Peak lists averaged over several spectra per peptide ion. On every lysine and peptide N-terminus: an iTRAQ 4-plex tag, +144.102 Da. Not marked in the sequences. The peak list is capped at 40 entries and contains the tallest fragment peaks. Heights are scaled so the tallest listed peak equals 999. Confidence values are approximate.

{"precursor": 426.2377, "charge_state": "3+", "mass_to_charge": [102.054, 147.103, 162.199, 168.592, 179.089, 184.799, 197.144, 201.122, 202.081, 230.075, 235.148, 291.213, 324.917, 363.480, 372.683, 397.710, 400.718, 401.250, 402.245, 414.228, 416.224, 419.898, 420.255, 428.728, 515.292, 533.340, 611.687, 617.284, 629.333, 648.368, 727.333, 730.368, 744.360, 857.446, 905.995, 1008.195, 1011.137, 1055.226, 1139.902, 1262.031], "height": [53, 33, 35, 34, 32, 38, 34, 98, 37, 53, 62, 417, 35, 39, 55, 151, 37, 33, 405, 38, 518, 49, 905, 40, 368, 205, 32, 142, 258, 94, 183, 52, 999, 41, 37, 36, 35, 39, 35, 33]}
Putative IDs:
  VGDVNDLEK (confidence 99%)
Calculated monoisotopic mass: 1275.6914 Da; Explained intensity: 78%; Cleavages seen: 6 of 8
Peak labels:
291.21	y1+ +K
420.26	y2+ +E
533.34	y3+ +L
648.37	y4+ +D
416.22	b3+ +VGD
515.29	b4+ +V
629.33	b5+ +N
744.36	b6+ +D
857.45	b7+ +L
402.25	y2-H2O+
727.33	b6-NH3+
202.08	internal ND-CO
230.08	internal ND
102.05	imm. E

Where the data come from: Sample source (organism): Plasmodium falciparum. The peptide ions were fragmented by HCD.